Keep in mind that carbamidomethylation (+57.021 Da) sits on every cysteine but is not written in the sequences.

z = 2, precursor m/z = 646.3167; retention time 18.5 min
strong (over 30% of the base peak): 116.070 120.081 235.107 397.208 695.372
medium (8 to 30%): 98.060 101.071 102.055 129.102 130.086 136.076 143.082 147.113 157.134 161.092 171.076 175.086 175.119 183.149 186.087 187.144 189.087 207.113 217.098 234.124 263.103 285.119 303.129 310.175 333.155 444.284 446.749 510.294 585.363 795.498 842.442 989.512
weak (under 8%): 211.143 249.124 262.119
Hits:
  STNFFGQLSYK (99%)
Modifications: none
Theoretical neutral mass: 1290.6245 Da
Bonds covered: 8 of 10
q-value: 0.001
Neutral mass: 1290.619 Da
Residues whose order the peaks leave open: S1-T2, G6-Q7
Fragment matches: immonium Q (101.07) | immonium F (120.08) | y1-H2O (129.10) | y1-NH3 (130.09) | immonium Y (136.08) | y1 (147.11) | a2 (161.09) | b2-H2O (171.08) | internal GQ (186.09) | b2 (189.09) | internal NF-CO (234.12) | internal NF (262.12) | b3-H2O (285.12) | b3 (303.13) | y2 (310.18) | internal FGQ (333.16) | y3 (397.21) | y4 (510.29) | y6 (695.37) | y7 (842.44) | y8 (989.51)

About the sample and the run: For digestion, trypsin was used. Spectra from Q Exactive, fragmentation method HCD.